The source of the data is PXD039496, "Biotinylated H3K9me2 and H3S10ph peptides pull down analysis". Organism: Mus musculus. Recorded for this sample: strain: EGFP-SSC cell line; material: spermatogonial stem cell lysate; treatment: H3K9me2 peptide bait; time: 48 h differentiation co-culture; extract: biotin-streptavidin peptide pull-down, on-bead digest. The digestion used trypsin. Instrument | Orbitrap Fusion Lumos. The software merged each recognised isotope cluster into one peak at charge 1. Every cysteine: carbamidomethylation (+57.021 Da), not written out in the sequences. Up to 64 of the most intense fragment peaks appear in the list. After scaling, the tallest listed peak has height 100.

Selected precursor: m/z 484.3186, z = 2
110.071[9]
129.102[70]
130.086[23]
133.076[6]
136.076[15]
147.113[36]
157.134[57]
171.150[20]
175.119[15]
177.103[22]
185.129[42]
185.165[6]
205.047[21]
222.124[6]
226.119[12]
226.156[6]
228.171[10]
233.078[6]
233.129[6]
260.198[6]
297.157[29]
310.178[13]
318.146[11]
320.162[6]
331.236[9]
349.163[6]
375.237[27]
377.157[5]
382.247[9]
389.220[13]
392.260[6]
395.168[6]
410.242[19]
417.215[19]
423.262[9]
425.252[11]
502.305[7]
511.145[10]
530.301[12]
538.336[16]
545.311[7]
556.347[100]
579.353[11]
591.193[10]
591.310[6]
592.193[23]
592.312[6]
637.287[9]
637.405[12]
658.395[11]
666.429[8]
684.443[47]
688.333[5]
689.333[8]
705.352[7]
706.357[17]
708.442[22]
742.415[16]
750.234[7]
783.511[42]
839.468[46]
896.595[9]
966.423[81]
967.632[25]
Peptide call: ALVKPQAIK
How sure: 99%
Close rivals: none
Formula: C45H82N12O11 | Calculated mass: 966.6226 Da | Precursor mass error: +0.0 ppm | Order not shown by the fragments: P5-Q6
Explained peaks: 556.347 is y5, 129.102 is y1-H2O, 157.134 is a2, 684.443 is y6, 783.511 is y7, 185.129 is b2, 147.113 is y1, 297.157 is int PQA, 967.632 is precursor, 130.086 is y1-NH3, 708.442 is b7, 410.242 is int PQAI, 637.405 is b6, 425.252 is int KPQA, 331.236 is y3, 896.595 is y8, 260.198 is y2, 392.260 is y7++